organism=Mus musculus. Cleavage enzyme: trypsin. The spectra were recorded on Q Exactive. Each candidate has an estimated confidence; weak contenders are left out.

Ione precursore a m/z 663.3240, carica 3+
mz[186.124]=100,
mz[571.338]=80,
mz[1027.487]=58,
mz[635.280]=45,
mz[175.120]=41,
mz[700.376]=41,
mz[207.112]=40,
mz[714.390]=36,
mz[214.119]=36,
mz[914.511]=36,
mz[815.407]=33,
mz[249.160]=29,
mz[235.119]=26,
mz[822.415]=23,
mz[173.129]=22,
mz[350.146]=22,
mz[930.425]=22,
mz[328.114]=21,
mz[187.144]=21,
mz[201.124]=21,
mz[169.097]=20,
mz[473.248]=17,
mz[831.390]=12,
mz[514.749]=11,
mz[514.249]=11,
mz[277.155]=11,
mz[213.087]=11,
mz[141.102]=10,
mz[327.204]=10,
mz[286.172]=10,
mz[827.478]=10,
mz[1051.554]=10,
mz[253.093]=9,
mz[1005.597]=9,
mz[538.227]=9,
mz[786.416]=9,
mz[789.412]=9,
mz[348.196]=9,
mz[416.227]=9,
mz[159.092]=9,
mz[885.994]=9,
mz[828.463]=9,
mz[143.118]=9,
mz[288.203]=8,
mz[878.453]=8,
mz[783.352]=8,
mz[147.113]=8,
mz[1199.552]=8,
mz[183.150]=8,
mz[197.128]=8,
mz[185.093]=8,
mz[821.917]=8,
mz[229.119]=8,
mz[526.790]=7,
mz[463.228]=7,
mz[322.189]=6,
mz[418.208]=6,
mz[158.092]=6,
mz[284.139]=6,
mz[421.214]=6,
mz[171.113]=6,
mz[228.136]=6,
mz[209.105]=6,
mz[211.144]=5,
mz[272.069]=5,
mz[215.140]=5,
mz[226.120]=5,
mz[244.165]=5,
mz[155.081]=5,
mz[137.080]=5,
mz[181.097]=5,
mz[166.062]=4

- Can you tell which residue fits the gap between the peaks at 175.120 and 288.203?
  Peak-to-peak difference 113.083; matches leucine or isoleucine (L/I), residue mass 113.084.

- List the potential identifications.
  NVIPHDIGDPDDEPWLR
Assignment confidence: very high

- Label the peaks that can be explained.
  186.124 is a2 | 571.338 is y4 | 1027.487 is y8 | 635.280 is internal-PHDIGD | 175.120 is y1 | 700.376 is y5 | 214.119 is b2 | 815.407 is y6 | 235.119 is internal-PH | 350.146 is internal-PHD | 930.425 is y7 | 328.114 is internal-DPD | 201.124 is internal-DI-CO | 831.390 is y14(2+) | 514.749 is y8(2+) iso1 | 514.249 is y8(2+) | 213.087 is internal-DP | 327.204 is b3 | 286.172 is y4(2+) | 253.093 is internal-HD | 159.092 is immonium W | 143.118 is internal-IG-CO | 288.203 is y2 | 1199.552 is y10 | 183.150 is internal-IP-CO | 185.093 is internal-DP-CO | 229.119 is internal-DI | 463.228 is internal-IPHD | 158.092 is y1-NH3 | 284.139 is internal-PW | 171.113 is internal-IG | 211.144 is internal-IP

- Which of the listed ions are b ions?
  b2 and b3.

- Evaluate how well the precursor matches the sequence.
  Compared with the calculated m/z (663.3218), the error amounts to +3.3 ppm.

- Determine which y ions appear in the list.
  y1, y2, y4, y5, y6, y7, y8, y10 and y14.